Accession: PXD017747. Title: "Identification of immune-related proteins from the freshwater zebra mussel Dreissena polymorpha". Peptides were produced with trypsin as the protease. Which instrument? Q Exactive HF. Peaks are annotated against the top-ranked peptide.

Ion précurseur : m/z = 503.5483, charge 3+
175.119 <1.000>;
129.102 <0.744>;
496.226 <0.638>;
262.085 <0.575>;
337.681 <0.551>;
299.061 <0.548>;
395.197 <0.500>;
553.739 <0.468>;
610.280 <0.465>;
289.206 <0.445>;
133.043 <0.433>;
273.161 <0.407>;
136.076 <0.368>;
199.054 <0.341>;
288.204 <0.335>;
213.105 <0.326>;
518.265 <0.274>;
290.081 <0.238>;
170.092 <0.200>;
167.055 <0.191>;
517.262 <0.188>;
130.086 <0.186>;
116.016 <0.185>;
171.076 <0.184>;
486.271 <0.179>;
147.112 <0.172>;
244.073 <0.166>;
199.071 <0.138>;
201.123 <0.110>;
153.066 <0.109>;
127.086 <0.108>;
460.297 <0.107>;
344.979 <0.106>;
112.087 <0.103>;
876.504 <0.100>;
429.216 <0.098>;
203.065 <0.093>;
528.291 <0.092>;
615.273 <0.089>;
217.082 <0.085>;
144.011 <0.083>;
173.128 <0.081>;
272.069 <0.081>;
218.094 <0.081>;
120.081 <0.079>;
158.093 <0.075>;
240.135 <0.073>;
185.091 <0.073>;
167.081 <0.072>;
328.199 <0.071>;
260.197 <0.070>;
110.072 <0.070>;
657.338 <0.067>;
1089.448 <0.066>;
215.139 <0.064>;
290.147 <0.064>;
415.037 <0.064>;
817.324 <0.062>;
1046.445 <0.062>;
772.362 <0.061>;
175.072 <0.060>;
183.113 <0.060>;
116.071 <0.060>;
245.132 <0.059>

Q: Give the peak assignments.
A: {"y1": 175.12, "y8 2+": 496.23, "a2": 262.09, "y5 2+": 337.68, "y6 2+": 395.20, "y9 2+": 553.74, "y10 2+": 610.28, "a1": 133.04, "y4 2+": 273.16, "b2": 290.08, "immonium R-NH3": 112.09, "y3-NH3": 429.22, "int(DS)": 203.07, "y4-NH3": 528.29, "b2-H2O": 272.07, "y1-NH3": 158.09, "y5-NH3": 657.34, "y9-NH3": 1089.45, "y2": 290.15, "y6-NH3": 772.36, "int(DS-CO)": 175.07}

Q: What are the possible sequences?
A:
1) C[+57.0215]ELDSDDEVRDR, 0.99

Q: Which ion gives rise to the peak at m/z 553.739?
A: The ion observed at m/z 553.739 is y9 2+. It represents the last 9 residues (DSDDEVRDR), charge 2+.

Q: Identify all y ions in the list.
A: y1, y2, y4, y5, y6, y8, y9 and y10.